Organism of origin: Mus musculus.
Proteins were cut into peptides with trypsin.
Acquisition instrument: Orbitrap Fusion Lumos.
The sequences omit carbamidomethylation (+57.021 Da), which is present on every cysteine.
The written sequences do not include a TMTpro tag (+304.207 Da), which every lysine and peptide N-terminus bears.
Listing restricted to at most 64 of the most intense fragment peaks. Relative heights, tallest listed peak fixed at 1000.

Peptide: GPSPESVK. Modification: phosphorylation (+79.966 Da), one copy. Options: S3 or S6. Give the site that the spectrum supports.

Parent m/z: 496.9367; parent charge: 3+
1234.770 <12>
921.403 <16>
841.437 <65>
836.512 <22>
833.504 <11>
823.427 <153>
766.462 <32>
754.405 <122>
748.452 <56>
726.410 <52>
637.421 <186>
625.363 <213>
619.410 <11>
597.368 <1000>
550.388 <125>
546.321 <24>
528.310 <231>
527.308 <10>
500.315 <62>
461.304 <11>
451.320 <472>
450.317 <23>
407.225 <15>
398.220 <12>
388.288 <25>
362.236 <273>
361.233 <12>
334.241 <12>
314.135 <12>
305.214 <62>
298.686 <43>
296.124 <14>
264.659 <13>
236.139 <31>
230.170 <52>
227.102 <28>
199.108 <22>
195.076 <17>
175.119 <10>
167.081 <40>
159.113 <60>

The modification resides on S3; written in full, GPS[Phospho]PESVK. S3 fits y3 at 637.421 and y4 at 766.462; the alternative, S6, fails to.

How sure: 99%
Explained peaks:
m/z 199.108: internal-PE-28
m/z 227.102: internal-PE
m/z 296.124: internal-PES-18
m/z 305.214: cleaved tag
m/z 314.135: internal-PES
m/z 334.241: a1
m/z 362.236: b1
m/z 451.320: y1
m/z 528.310: b3-98
m/z 550.388: y2
m/z 619.410: y3-18
m/z 625.363: b4-98
m/z 637.421: y3
m/z 748.452: y4-18
m/z 754.405: b5-98
m/z 766.462: y4
m/z 841.437: b6-98
m/z 921.403: b6-18